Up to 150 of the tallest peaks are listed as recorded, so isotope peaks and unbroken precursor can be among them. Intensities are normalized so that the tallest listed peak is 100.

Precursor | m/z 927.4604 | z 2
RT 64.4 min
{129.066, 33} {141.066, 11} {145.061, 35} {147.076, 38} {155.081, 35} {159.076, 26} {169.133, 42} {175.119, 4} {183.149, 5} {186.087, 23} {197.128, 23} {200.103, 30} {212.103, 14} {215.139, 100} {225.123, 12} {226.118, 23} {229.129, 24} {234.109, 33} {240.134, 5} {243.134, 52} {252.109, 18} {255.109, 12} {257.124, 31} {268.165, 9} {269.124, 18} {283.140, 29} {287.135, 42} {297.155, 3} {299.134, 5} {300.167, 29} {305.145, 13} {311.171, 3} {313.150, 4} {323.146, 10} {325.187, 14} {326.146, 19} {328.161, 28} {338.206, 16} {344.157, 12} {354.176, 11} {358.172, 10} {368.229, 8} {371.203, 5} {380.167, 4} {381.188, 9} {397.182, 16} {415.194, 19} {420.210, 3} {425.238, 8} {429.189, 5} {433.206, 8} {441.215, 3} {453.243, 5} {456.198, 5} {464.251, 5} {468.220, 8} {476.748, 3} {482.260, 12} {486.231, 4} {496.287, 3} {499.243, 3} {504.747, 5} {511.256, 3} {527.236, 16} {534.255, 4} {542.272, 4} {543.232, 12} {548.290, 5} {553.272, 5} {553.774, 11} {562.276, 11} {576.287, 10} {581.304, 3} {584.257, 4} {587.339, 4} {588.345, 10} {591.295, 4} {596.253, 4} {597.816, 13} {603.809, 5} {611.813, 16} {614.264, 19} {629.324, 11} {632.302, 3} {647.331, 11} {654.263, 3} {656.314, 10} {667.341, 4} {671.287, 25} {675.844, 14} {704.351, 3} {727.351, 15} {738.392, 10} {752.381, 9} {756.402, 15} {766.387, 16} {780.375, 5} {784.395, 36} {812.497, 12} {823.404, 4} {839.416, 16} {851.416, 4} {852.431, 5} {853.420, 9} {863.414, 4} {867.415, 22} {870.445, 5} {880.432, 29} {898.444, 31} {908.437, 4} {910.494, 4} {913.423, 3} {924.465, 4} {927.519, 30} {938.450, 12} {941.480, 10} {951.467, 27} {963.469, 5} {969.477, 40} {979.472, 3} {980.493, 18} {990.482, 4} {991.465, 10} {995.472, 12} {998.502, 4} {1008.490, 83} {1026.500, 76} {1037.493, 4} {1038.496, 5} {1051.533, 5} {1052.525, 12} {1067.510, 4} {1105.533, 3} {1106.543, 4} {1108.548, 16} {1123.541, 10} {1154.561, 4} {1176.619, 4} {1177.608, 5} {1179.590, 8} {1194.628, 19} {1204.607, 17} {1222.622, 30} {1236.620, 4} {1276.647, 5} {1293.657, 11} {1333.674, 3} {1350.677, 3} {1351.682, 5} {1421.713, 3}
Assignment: EILSGFHNAGPVAGAGAASGA
P(correct): 99%
Calculated monoisotopic mass: 1852.9068 Da | Matched intensity: 63% | Cleavages seen: 14 of 20
What each peak is:
147.08,y2
234.11,y3
305.15,y4
433.21,y6
632.30,y9
243.13,b2
647.33,b6
784.40,b7
898.44,b8
969.48,b9
1026.50,b10
1123.54,b11
562.28,b11^2
1222.62,b12
611.81,b12^2
1293.66,b13
1350.68,b14
675.84,b14^2
1421.71,b15
129.07,y2-H2O
287.14,y4-H2O
358.17,y5-H2O
415.19,y6-H2O
486.23,y7-H2O
225.12,b2-H2O
338.21,b3-H2O
425.24,b4-H2O
482.26,b5-H2O
629.32,b6-H2O
766.39,b7-H2O
880.43,b8-H2O
951.47,b9-H2O
1008.49,b10-H2O
504.75,b10-H2O^2
1105.53,b11-H2O
553.27,b11-H2O^2
1204.61,b12-H2O
215.14,a2
756.40,a7
870.45,a8
941.48,a9
998.50,a10
1194.63,a12
141.07,int. AS-H2O
145.06,int. SG
155.08,int. GP
159.08,int. AS
169.13,int. PV-CO
186.09,int. NA
197.13,int. PV
200.10,int. AGA
226.12,int. AGP
252.11,int. HN
257.12,int. AGAG
268.17,int. PVA
323.15,int. HNA
325.19,int. AGPV
380.17,int. HNAG
429.19,int. SGFH
453.24,int. PVAGAG
456.20,int. GFHN
1106.54,b11-H2O+i
1351.68,b14+i

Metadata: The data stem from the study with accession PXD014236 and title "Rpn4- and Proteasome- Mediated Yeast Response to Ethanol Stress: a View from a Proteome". The biological source of the sample is Saccharomyces cerevisiae. Protein cleavage by trypsin. Measured on Q Exactive HF.